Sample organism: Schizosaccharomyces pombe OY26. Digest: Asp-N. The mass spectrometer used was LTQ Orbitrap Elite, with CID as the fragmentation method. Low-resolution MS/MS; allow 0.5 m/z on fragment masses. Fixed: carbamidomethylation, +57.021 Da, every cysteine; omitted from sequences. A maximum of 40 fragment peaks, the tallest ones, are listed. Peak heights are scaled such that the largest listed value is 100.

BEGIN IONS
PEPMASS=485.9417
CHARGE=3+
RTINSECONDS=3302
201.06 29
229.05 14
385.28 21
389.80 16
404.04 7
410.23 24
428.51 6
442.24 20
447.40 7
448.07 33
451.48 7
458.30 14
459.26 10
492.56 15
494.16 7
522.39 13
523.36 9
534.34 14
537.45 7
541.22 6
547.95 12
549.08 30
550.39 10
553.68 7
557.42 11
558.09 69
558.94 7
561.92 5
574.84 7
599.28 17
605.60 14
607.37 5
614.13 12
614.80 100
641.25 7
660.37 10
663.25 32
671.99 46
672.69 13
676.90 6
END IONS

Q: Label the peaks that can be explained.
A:
- y4, 494.16
- y5, 641.25
- y6^2+, 389.80
- y7^2+, 458.30
- y8^2+, 522.39
- y9^2+, 558.09
- y10^2+, 614.80
- y10^3+, 410.23
- y11^3+, 448.07
- b2, 229.05
- b5, 541.22
- b10^2+, 599.28
- b11^2+, 663.25
- b6-H2O, 660.37
- a2, 201.06
- a4, 385.28

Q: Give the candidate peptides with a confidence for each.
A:
1. DLIAKHHFYAKI (99%)

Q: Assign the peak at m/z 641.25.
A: The annotation at m/z 641.25 is y5, which stands for the last 5 residues (FYAKI), charge 1+.